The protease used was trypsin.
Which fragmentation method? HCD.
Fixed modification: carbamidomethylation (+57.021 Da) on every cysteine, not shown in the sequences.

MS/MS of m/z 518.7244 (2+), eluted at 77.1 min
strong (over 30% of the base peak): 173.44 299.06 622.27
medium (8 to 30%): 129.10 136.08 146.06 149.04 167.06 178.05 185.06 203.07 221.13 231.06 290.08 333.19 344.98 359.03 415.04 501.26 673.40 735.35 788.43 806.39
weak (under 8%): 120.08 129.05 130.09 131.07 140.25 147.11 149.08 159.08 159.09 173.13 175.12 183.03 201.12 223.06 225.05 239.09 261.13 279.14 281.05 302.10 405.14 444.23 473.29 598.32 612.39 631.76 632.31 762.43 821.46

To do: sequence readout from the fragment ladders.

Precursor: m/z 518.7244; charge: 2+; neutral mass: 1035.434 Da.

y series read C-terminus first; origin at water plus a proton (19.018):
y1 147.11: +128.09 = K
y2 333.19: +186.08 = W
y4 622.27: +289.08 = possibly C(+57.02) + E
y5 735.35: +113.08 = L/I
y6 806.39: +71.04 = A
How far from the last y ion to MH+? 230.05 = perhaps D + D

b ladder from the N-terminus, baseline proton = 1.007:
b2 231.06: +230.05 = perhaps D + D
b3 302.10: +71.04 = A

These singly charged ions give only part of the sequence: (230.05 Da)AL(289.08 Da)WK. Leu and Ile weigh the same, so both are written L.

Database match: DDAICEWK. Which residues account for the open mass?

230.05 Da is DD, whose residues add up to 230.054.
289.08 Da is C(+57.02)E, whose residues add up to 289.073.
Calculated mass 1035.433 Da; observed 1035.434 Da.

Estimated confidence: very strong
Peak labels: 147.11 [y1]; 333.19 [y2]; 622.27 [y4]; 735.35 [y5]; 806.39 [y6]; 231.06 [b2]; 302.10 [b3]; 129.10 [y1-H2O]; 130.09 [y1-NH3]; 444.23 [y3-H2O]; 203.07 [a2]; 159.09 [Imm-W]